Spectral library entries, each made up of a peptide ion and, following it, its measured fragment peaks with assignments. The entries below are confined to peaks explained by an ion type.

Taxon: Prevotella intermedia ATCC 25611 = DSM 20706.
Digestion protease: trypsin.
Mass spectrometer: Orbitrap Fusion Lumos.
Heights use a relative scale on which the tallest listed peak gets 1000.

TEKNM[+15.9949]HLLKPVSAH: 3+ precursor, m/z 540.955
mz=156.077 | rel_int=1000 | annotation=y1
mz=510.268 | rel_int=842 | annotation=y5
mz=519.624 | rel_int=559 | annotation=p-CH4SO+++
mz=203.102 | rel_int=518 | annotation=a2
mz=695.885 | rel_int=347 | annotation=y12++
mz=110.071 | rel_int=310 | annotation=Imm-H
mz=751.445 | rel_int=259 | annotation=y7
mz=379.169 | rel_int=242 | annotation=b6++
mz=314.146 | rel_int=228 | annotation=y3
mz=231.097 | rel_int=222 | annotation=b2
mz=663.886 | rel_int=200 | annotation=y12-CH4SO++
mz=638.364 | rel_int=188 | annotation=y6
mz=240.134 | rel_int=165 | annotation=int. EK-H2O
mz=227.114 | rel_int=142 | annotation=y2
mz=255.638 | rel_int=124 | annotation=y5++
mz=464.260 | rel_int=120 | annotation=y12+++
mz=556.302 | rel_int=118 | annotation=b9++
mz=757.324 | rel_int=110 | annotation=b6
mz=492.258 | rel_int=105 | annotation=b8++
mz=733.401 | rel_int=104 | annotation=b13++
mz=983.495 | rel_int=101 | annotation=b8
mz=870.408 | rel_int=101 | annotation=b7
mz=197.128 | rel_int=95 | annotation=int. PV
mz=355.198 | rel_int=95 | annotation=int. PVSA
mz=169.134 | rel_int=95 | annotation=int. PV-CO
mz=242.186 | rel_int=93 | annotation=int. LK
mz=512.229 | rel_int=92 | annotation=int. NM[+15.9949]HL
mz=258.145 | rel_int=86 | annotation=int. EK
mz=864.539 | rel_int=86 | annotation=y8
mz=319.683 | rel_int=73 | annotation=y6++
mz=102.055 | rel_int=67 | annotation=Imm-E
How sure: 95%